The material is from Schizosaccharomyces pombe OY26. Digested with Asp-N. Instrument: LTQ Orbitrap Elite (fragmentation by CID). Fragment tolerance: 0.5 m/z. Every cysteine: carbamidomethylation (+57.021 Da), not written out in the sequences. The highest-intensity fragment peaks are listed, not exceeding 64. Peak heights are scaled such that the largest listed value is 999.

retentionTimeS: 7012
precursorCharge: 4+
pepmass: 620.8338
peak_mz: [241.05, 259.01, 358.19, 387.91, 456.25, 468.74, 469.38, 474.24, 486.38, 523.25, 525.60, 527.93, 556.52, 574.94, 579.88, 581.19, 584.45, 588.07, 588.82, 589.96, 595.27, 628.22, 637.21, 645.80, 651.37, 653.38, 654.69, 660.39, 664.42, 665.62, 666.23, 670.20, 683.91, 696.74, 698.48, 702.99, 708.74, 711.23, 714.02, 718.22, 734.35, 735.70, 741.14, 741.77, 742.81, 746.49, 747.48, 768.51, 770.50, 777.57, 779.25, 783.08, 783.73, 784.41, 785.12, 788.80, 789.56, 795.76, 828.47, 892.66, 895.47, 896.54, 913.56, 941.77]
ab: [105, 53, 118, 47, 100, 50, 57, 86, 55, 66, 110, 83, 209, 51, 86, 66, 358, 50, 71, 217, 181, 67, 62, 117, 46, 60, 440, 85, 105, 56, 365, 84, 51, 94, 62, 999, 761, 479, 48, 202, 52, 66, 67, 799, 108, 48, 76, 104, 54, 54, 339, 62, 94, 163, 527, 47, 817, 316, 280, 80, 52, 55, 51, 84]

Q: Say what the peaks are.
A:
m/z 523.25: y4+
m/z 525.60: y9++
m/z 589.96: y10++
m/z 654.69: y11++
m/z 711.23: y12++
m/z 784.41: y13++
m/z 595.27: y15+++
m/z 941.77: y16++
m/z 708.74: y18+++
m/z 741.77: y19+++
m/z 259.01: b2+
m/z 358.19: b3+
m/z 486.38: b4+
m/z 698.48: b6+
m/z 913.56: b8+
m/z 241.05: b2-H2O+
m/z 895.47: b8-H2O+
m/z 896.54: b8-NH3+

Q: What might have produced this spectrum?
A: [Acetyl]-SEVQIVKSFLEELSKTPRNHP - 99%

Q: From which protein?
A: Uncharacterized ubiquitin-like protein C800.12c (SPBC800.12c, Q9HGL0), residues 2 to 22.

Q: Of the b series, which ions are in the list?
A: b2, b3, b4, b6 and b8.

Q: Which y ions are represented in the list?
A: y4, y9, y10, y11, y12, y13, y15, y16, y18 and y19.